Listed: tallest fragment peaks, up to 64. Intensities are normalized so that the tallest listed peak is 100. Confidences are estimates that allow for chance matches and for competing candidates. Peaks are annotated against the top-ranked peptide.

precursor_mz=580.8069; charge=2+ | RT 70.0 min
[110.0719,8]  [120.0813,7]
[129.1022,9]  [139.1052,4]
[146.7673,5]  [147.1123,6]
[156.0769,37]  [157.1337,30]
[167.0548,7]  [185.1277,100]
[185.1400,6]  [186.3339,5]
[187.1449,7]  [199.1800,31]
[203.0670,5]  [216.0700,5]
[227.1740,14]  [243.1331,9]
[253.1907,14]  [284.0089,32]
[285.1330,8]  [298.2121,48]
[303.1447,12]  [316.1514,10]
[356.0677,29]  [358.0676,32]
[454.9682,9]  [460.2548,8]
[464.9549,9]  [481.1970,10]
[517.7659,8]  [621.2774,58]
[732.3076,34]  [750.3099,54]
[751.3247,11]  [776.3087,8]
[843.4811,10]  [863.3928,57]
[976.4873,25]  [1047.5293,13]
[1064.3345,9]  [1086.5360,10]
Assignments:
156.0769: y1
303.1447: y2
621.2774: y5
750.3099: y6
863.3928: y7
976.4873: y8
1047.5293: y9
185.1277: b2
298.2121: b3
285.1330: y2-H2O
732.3076: y6-H2O
157.1337: a2
199.1800: internal LL-CO
227.1740: internal LL
243.1331: internal LE
110.0719: H immonium
120.0813: F immonium
Assignment: IALLEGFNFH - 0.99
PTMs: none; Elemental formula: C56H81N13O14; Intensity explained: 67%; Bond coverage: 7 of 9; Protein: Cyanocobalamin reductase / alkylcobalamin dealkylase (MMACHC, Q9Y4U1); Taxon: Homo sapiens; Precursor neutral mass: 1159.599 Da; Residues whose order the peaks leave open: G6-N8

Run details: Species of origin: Homo sapiens. MS2 fragmentation method: HCD.